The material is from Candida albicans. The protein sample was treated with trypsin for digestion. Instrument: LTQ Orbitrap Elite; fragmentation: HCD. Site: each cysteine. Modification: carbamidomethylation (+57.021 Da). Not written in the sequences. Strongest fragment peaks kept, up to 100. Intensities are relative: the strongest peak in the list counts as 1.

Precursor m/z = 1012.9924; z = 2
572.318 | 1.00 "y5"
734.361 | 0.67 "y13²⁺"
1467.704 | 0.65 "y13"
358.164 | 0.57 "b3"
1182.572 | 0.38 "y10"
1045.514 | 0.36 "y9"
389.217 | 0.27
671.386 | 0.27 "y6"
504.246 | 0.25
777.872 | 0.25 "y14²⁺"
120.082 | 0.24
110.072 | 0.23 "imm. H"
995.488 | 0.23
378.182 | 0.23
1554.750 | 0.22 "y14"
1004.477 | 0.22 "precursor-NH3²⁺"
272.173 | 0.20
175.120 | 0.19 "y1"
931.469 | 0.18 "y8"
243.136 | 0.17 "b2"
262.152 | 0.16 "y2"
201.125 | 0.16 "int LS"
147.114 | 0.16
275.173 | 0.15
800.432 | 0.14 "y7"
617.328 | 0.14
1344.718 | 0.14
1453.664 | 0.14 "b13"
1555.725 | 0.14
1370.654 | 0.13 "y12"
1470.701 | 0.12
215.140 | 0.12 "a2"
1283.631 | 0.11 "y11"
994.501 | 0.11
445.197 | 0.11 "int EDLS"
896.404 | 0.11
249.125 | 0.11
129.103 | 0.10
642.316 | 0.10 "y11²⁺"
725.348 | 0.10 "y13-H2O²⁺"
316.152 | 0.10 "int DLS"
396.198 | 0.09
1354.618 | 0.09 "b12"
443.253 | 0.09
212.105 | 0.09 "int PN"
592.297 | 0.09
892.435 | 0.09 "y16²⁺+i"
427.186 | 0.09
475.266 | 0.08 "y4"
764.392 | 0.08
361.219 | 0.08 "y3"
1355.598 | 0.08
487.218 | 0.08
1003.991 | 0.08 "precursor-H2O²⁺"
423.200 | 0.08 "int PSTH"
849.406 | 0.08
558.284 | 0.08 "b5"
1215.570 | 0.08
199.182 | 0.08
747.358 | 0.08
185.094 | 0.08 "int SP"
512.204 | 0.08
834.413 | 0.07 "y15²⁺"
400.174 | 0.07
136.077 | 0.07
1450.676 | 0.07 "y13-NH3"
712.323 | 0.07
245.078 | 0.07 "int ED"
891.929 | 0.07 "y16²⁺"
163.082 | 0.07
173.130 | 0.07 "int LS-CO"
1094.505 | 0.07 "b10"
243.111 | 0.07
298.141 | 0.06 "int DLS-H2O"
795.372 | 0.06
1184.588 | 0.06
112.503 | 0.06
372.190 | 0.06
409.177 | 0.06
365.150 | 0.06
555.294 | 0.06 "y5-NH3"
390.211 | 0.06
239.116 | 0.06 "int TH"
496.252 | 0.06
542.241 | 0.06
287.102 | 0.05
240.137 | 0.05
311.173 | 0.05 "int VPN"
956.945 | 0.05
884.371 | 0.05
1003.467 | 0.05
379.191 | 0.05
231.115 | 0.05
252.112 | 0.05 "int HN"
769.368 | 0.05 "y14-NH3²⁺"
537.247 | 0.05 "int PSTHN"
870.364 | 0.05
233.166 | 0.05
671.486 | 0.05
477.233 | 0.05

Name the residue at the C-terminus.
R, that is, arginine.

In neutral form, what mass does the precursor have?
2023.970 Da, which is the difference m/z − 1.00728 multiplied by 2.

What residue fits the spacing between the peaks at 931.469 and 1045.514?
For a gap of 114.045, the match is asparagine (N), with residue mass 114.043.

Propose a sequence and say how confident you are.
- LEDLSPSTHNMEVPNVSR (confidence 0.99)

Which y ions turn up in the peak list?
y1, y2, y3, y4, y5, y6, y7, y8, y9, y10, y11, y12, y13, y14, y15 and y16.

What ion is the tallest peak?
For m/z 572.318, the assignment is y5: the last 5 residues (PNVSR), charge 1+.

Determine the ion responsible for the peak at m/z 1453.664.
For m/z 1453.664, the assignment is b13: the first 13 residues (LEDLSPSTHNMEV), charge 1+.

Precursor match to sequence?
Against the calculated m/z of 1012.9889, the error is +3.4 ppm.